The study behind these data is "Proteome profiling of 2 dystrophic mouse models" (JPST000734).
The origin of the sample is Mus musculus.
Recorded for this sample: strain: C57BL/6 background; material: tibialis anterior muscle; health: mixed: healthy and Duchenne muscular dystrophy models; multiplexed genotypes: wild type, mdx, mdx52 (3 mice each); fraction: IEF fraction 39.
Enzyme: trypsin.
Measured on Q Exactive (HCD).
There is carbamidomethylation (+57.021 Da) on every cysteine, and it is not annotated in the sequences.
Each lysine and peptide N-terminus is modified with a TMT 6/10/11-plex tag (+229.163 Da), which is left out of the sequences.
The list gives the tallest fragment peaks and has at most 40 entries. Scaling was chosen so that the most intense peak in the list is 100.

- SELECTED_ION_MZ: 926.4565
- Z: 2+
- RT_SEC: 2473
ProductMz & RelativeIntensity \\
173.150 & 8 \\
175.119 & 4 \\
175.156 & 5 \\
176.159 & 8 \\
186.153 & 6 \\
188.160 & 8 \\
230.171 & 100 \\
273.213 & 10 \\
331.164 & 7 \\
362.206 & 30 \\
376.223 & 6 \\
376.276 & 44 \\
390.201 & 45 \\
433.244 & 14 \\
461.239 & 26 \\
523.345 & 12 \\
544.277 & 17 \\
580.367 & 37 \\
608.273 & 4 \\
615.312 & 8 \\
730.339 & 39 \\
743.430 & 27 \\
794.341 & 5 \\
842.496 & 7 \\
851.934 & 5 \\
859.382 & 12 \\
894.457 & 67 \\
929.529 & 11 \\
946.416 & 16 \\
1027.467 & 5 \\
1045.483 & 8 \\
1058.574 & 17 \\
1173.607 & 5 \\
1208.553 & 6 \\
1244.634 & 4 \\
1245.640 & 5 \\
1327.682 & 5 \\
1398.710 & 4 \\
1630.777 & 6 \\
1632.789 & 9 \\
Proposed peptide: CAM(+15.99)ADESVYGFK (very high)
Modified residues: oxidation on M3; Molecular formula: C75[13C]8H128N16[15N]2O25S2; Calculated mass: 1850.8949 Da; Precursor error: +1.9 ppm; From protein: Titin (Ttn, A2ASS6); Residues: 2775-2786; Species: Mus musculus; Observed mass: 1850.898 Da; Peptide ends: one end was not made by the enzyme
Peak labels: {"intact tag": 230.171, "a1": 362.206, "y1": 376.276, "b1": 390.201, "a2": 433.244, "b2": 461.239, "y2": 523.345, "b3-CH4SO": 544.277, "y3": 580.367, "b3": 608.273, "b4-CH4SO": 615.312, "b5-CH4SO": 730.339, "y4": 743.430, "b5": 794.341, "y5": 842.496, "b6-CH4SO": 859.382, "precursor-CH4SO²⁺": 894.457, "y6": 929.529, "b7-CH4SO": 946.416, "b8-CH4SO": 1045.483, "y7": 1058.574, "y8": 1173.607, "b9-CH4SO": 1208.553, "y9": 1244.634, "y9 iso1": 1245.640, "y10-CH4SO": 1327.682, "y11-CH4SO": 1398.710}